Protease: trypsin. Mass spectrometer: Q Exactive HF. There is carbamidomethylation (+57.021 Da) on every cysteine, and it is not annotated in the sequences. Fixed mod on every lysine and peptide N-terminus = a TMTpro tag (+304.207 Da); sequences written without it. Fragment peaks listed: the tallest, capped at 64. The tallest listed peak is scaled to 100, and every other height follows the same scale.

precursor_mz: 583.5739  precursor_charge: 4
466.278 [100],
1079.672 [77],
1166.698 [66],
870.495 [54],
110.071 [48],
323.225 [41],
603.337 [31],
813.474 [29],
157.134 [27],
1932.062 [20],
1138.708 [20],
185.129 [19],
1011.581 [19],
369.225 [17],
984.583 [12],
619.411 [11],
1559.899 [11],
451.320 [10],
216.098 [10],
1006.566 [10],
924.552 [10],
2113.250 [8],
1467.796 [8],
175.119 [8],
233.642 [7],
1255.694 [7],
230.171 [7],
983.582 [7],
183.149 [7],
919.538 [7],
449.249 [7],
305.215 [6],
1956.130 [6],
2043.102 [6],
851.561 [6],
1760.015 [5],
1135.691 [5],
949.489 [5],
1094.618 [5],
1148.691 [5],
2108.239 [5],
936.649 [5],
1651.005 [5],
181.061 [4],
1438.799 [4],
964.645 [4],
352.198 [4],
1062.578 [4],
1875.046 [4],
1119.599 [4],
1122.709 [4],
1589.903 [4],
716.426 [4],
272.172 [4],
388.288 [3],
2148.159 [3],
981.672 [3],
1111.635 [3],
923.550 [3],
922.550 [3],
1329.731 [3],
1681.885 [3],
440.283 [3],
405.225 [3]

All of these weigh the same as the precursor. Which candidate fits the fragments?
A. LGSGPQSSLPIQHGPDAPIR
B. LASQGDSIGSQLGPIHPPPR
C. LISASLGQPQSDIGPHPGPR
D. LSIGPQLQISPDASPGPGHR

Final answer: B, LASQGDSIGSQLGPIHPPPR.

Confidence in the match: 0.99
Ions assigned: {"175.119": "y1", "272.172": "y2", "369.225": "y3", "466.278": "y4", "233.642": "y4 2+", "603.337": "y5", "716.426": "y6", "813.474": "y7", "870.495": "y8", "983.582": "y9", "1111.635": "y10", "1255.694": "y12", "352.198": "y3-NH3", "449.249": "y4-NH3", "1094.618": "y10-NH3", "2043.102": "b18-NH3", "216.098": "int(SQ)", "405.225": "int(GPIH)", "110.071": "imm. H", "305.215": "tag ion"}